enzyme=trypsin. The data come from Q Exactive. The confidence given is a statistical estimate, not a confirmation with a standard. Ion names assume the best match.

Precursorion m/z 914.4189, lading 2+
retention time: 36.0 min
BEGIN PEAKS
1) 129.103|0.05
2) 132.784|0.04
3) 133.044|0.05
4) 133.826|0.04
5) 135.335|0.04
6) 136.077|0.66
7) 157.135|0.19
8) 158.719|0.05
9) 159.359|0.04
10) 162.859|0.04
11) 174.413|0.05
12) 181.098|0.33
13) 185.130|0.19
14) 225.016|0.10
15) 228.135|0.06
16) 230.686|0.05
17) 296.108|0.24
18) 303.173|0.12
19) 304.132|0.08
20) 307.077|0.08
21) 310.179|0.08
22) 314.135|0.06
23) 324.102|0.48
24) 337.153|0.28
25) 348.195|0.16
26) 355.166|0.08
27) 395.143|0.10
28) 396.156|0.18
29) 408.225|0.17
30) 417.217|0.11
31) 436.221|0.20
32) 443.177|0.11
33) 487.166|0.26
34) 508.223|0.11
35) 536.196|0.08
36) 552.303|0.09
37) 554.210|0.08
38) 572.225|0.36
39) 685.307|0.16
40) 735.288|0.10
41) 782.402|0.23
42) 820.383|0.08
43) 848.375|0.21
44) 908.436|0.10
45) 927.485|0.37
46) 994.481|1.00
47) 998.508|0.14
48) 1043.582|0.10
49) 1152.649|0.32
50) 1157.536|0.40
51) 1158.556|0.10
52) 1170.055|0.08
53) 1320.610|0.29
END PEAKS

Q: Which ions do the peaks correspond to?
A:
mz,ion
129.103,y1-H2O
133.044,immonium C(cam)
136.077,immonium Y
157.135,a2
185.130,b2
310.179,y2
314.135,int PDT
348.195,b3
443.177,int PDTE
487.166,int YC[Carbamidomethyl]Y
508.223,b4
552.303,y4
572.225,int PDTEE
685.307,int PDTEEI
782.402,y6
994.481,y8
1157.536,y9
1320.610,y10

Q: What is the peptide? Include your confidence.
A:
  ALYC[Carbamidomethyl]YYPDTEEIYK | very strong